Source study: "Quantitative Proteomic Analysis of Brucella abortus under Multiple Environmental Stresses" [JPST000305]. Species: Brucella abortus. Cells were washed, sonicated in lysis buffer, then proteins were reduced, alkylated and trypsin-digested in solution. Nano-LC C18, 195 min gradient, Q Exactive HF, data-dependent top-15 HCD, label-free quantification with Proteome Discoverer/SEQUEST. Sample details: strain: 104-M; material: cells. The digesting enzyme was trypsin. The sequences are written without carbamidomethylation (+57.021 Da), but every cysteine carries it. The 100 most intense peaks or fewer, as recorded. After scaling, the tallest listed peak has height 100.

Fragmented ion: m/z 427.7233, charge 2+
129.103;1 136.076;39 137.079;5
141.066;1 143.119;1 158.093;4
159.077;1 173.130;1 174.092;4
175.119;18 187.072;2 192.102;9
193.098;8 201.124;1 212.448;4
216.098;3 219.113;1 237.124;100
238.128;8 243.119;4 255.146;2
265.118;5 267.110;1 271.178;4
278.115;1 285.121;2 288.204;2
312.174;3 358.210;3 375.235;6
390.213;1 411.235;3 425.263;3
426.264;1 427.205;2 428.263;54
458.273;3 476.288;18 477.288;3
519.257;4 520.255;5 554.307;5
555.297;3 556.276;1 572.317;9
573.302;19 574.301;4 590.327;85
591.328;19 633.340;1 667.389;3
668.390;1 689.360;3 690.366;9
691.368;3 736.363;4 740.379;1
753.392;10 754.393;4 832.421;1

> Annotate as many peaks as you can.
237.124 [a2]; 590.327 [y5]; 136.076 [Y immonium]; 591.328 [y5 M+1]; 573.302 [y5-NH3]; 476.288 [y4]; 175.119 [y1]; 753.392 [y6]; 572.317 [y5-H2O]; 238.128 [a2 M+1]; 375.235 [y3]; 265.118 [b2]; 137.079 [Y immonium M+1]; 754.393 [y6 M+1]; 271.178 [y2-NH3]; 574.301 [y5-NH3 M+1]; 736.363 [y6-NH3]; 158.093 [y1-NH3]; 358.210 [y3-NH3]; 216.098 [internal NT]; 477.288 [y4 M+1]; 458.273 [y4-H2O]; 288.204 [y2]; 201.124 [internal SL]; 278.115 [internal YN]; 173.130 [internal SL-CO]

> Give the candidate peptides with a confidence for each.
  TYNTSLR, 99%

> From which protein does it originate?
LemA hypothetical (lemA, Q57B67), residues 165 to 171.

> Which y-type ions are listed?
y1, y2, y3, y4, y5 and y6.